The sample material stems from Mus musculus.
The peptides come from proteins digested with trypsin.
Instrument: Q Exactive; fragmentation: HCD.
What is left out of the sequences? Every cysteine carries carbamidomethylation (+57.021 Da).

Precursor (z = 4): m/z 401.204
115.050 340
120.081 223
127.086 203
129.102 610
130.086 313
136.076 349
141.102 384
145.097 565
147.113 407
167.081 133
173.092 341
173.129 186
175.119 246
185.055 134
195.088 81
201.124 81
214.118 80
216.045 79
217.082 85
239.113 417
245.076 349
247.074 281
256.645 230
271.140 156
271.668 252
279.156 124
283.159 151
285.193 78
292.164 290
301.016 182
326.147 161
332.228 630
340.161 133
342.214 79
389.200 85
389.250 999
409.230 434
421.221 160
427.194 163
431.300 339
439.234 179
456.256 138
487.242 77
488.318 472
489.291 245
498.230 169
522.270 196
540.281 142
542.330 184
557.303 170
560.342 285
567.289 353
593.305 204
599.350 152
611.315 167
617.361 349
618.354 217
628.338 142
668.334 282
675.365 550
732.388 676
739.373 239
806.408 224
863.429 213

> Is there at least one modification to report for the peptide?
Yes, as follows: a diglycine remnant of ubiquitin on K12.

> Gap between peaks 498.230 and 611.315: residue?
The peaks are 113.085 apart, matching leucine or isoleucine (L/I) with residue mass 113.084.

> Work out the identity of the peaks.
y1 +K	147.113
y2 +K[GG]	389.250
y3 +V	488.318
y4 +E	617.361
y5 +D	732.388
y6 +M	863.429
b2 +AT	173.092
b5 +THS	498.230
b6 +L	611.315
b7 +Q	739.373
y1-H2O	129.102
y1-NH3	130.086
y4-H2O	599.350
y7-H2O++	487.242
b6-H2O	593.305
b8-NH3++	427.194
a2	145.097
internal THS	326.147
internal TTH	340.161

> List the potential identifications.
1. ATTHSLQMDEVK[GG]K [very strong, 99%]

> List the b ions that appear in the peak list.
b2, b5, b6 and b7.

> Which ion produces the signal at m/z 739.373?
m/z 739.373 is identified as b7, representing the first 7 residues (ATTHSLQ), charge 1+.

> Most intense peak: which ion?
m/z 389.250 is assigned as y2, that is, the last 2 residues (KK), charge 1+.